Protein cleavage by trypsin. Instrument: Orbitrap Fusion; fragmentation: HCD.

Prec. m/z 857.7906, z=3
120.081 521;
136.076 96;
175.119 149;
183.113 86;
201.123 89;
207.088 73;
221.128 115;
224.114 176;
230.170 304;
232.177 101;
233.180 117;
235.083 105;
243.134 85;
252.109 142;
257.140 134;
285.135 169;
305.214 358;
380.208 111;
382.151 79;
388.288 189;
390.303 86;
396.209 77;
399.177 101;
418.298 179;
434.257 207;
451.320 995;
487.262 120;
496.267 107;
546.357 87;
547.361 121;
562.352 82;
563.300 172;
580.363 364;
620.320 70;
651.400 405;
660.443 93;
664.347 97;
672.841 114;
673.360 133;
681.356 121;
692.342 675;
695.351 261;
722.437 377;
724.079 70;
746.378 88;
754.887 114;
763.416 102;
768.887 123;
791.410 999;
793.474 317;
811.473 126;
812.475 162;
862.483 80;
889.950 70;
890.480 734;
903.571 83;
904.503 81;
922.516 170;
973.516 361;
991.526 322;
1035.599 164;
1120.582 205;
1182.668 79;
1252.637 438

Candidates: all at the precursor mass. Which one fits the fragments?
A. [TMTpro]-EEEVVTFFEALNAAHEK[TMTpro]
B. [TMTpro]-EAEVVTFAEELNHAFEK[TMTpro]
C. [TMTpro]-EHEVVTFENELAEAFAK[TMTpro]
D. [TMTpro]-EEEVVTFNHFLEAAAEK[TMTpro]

D, that is, [TMTpro]-EEEVVTFNHFLEAAAEK[TMTpro]. Matched b and y ions stand at 8 for A, 4 for B, 4 for C and 18 for D.

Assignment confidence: high
Fragment annotation:
  120.081 immonium F
  183.113 internal-VT-H2O
  201.123 internal-VT
  224.114 internal-NH-CO
  243.134 internal-LE
  252.109 internal-NH
  257.140 internal-HF-CO
  285.135 internal-HF
  305.214 whole tag
  399.177 internal-FNH
  434.257 b1
  451.320 y1
  562.352 y2-H2O
  563.300 b2
  580.363 y2
  651.400 y3
  664.347 a3
  692.342 b3
  695.351 b9++
  722.437 y4
  763.416 a4
  768.887 b10++
  791.410 b4
  793.474 y5
  862.483 a5
  889.950 b12++
  890.480 b5
  904.503 y6-H2O
  922.516 y6
  973.516 b6-H2O
  991.526 b6
  1035.599 y7
  1120.582 b7-H2O
  1182.668 y8
  1252.637 b8